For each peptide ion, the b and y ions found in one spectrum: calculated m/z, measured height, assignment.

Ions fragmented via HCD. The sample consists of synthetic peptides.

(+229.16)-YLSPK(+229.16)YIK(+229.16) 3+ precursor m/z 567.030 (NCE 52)
376.2757 | 58.98 (y1+) / 393.2336 | 100.00 (b1+) / 489.3598 | 23.00 (y2+) / 505.3441 | 3.00 (y4++) / 506.3176 | 36.01 (b2+) / 524.3338 | 6.00 (b5++)
553.8705 | 3.00 (y5++) / 593.3496 | 28.00 (b3+) / 597.3865 | 2.00 (y6++) / 652.4232 | 18.01 (y3+) / 662.4075 | 2.00 (b7++) / 1106.7338 | 1.00 (y5+)

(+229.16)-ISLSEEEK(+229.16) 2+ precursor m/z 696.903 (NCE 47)
343.2543 | 99.02 (b1+) / 376.2757 | 52.00 (y1+) / 430.2863 | 100.00 (b2+) / 505.3183 | 23.00 (y2+) / 543.3704 | 24.00 (b3+) / 630.4024 | 18.01 (b4+)
634.3609 | 12.00 (y3+) / 759.4450 | 12.00 (b5+) / 763.4035 | 6.00 (y4+) / 850.4355 | 8.00 (y5+) / 888.4876 | 5.00 (b6+) / 963.5196 | 2.00 (y6+)
1017.5302 | 2.00 (b7+) / 1050.5516 | 4.00 (y7+)

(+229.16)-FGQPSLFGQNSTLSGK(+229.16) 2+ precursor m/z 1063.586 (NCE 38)
376.2757 | 27.00 (y1+) / 377.2386 | 41.99 (b1+) / 433.2972 | 38.99 (y2+) / 434.2601 | 58.98 (b2+) / 520.3292 | 54.00 (y3+) / 562.3187 | 100.00 (b3+)
633.4133 | 22.00 (y4+) / 659.3714 | 7.00 (b4+) / 734.4610 | 16.00 (y5+) / 746.4034 | 36.01 (b5+) / 821.4930 | 16.00 (y6+) / 859.4875 | 22.00 (b6+)
935.5359 | 14.00 (y7+) / 1006.5559 | 11.00 (b7+) / 1063.5774 | 18.99 (b8+) / 1120.6160 | 14.00 (y9+) / 1191.6360 | 5.00 (b9+) / 1267.6843 | 9.00 (y10+)
1305.6790 | 4.00 (b10+) / 1380.7684 | 3.00 (y11+) / 1392.7109 | 2.00 (b11+) / 1467.8004 | 2.00 (y12+) / 1493.7587 | 2.00 (b12+) / 1564.8533 | 6.00 (y13+)

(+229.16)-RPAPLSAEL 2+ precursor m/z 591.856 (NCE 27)
132.1019 | 3.00 (y1+) / 261.1445 | 3.00 (y2+) / 326.2106 | 2.00 (b4++) / 382.7527 | 6.00 (b5++) / 386.2713 | 8.00 (b1+) / 426.2687 | 8.00 (b6++)
461.7872 | 15.00 (b7++) / 526.3085 | 100.00 (b8++) / 554.3612 | 4.00 (b3+) / 629.3505 | 4.00 (y6+) / 764.4980 | 3.00 (b5+) / 797.4404 | 3.00 (y8+)
851.5300 | 3.00 (b6+) / 922.5671 | 7.00 (b7+) / 1051.6097 | 3.00 (b8+)

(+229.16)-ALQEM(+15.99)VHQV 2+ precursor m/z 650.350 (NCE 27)
246.1448 | 11.00 (y2+) / 301.2073 | 3.00 (b1+) / 383.2037 | 25.00 (y3+) / 414.2914 | 3.00 (b2+) / 482.2722 | 4.00 (y4+) / 527.7812 | 60.01 (b7++)
542.3500 | 2.00 (b3+) / 591.8105 | 100.00 (b8++) / 629.3076 | 3.00 (y5+) / 671.3926 | 6.00 (b4+) / 818.4280 | 8.00 (b5+) / 917.4964 | 20.00 (b6+)
999.4928 | 1.00 (y8+) / 1054.5553 | 10.00 (b7+)

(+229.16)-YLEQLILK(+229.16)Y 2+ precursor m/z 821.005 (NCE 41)
393.2336 | 58.98 (b1+) / 506.3176 | 35.01 (b2+) / 539.3391 | 38.99 (y2+) / 635.3602 | 56.98 (b3+) / 652.4232 | 48.00 (y3+) / 730.4681 | 9.00 (b8++)
763.4188 | 100.00 (b4+) / 765.5072 | 27.00 (y4+) / 876.5028 | 83.01 (b5+) / 878.5912 | 12.00 (y5+) / 989.5869 | 52.00 (b6+) / 1006.6498 | 8.00 (y6+)
1102.6710 | 18.01 (b7+) / 1135.6924 | 7.00 (y7+) / 1248.7765 | 8.00 (y8+)

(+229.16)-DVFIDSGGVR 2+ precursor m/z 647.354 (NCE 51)
175.1190 | 50.00 (y1+) / 274.1874 | 2.00 (y2+) / 331.2088 | 2.00 (y3+) / 345.1971 | 100.00 (b1+) / 388.2303 | 4.00 (y4+) / 444.2656 | 49.00 (b2+)
475.2623 | 37.99 (y5+) / 590.2892 | 2.00 (y6+) / 591.3340 | 42.99 (b3+) / 703.3734 | 1.00 (y7+) / 704.4180 | 5.00 (b4+) / 819.4450 | 10.00 (b5+)
850.4418 | 1.00 (y8+) / 949.5101 | 2.00 (y9+)

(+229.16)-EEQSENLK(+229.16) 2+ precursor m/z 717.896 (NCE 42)
359.2128 | 74.61 (b1+) / 376.2757 | 100.00 (y1+) / 488.2554 | 62.70 (b2+) / 489.3598 | 26.86 (y2+) / 603.4027 | 34.33 (y3+) / 616.3140 | 43.29 (b3+)
703.3460 | 26.86 (b4+) / 819.4774 | 19.40 (y5+) / 832.3886 | 40.31 (b5+) / 946.4315 | 68.65 (b6+) / 1059.5156 | 23.88 (b7+)

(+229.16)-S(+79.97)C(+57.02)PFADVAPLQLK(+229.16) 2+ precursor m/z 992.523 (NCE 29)
376.2757 | 45.00 (y1+) / 397.1686 | 50.00 (b1+) / 489.3598 | 29.00 (y2+) / 557.1992 | 18.01 (b2+) / 617.4184 | 18.01 (y3+) / 654.2520 | 2.00 (b3+)
730.5024 | 6.00 (y4+) / 794.4420 | 2.00 (y12++) / 801.3204 | 9.00 (b4+) / 827.5552 | 100.00 (y5+) / 872.3575 | 15.00 (b5+) / 898.5923 | 52.00 (y6+)
987.3845 | 42.99 (b6+) / 997.6607 | 52.98 (y7+) / 1086.4529 | 18.01 (b7+) / 1112.6876 | 18.01 (y8+) / 1157.4900 | 33.01 (b8+) / 1183.7247 | 10.00 (y9+)
1367.6268 | 3.00 (b10+) / 1427.8459 | 28.00 (y11+) / 1495.6854 | 5.00 (b11+) / 1587.8766 | 17.00 (y12+) / 1608.7694 | 4.00 (b12+)

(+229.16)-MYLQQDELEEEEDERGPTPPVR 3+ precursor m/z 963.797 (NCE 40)
175.1190 | 100.00 (y1+) / 234.6501 | 3.00 (y4++) / 274.1874 | 3.00 (y2+) / 361.2107 | 83.01 (b1+) / 362.2110 | 9.00 (y7++) / 371.2401 | 11.00 (y3+)
440.2616 | 16.00 (y8++) / 468.2929 | 60.01 (y4+) / 504.7829 | 56.01 (y9++) / 524.2740 | 93.02 (b2+) / 562.2964 | 8.00 (y10++) / 569.3406 | 3.00 (y5+)
626.8177 | 6.00 (y11++) / 637.3581 | 66.02 (b3+) / 666.3933 | 16.00 (y6+) / 691.3389 | 6.00 (y12++) / 723.4148 | 43.99 (y7+) / 755.8602 | 7.00 (y13++)
765.4167 | 47.00 (b4+) / 820.3815 | 3.00 (y14++) / 893.4752 | 15.00 (b5+) / 941.4449 | 11.00 (y16++) / 1008.5022 | 37.99 (b6+) / 1137.5448 | 21.00 (b7+)
1183.5590 | 3.00 (y20++) / 1250.6288 | 3.00 (b8+) / 1379.6714 | 3.00 (b9+)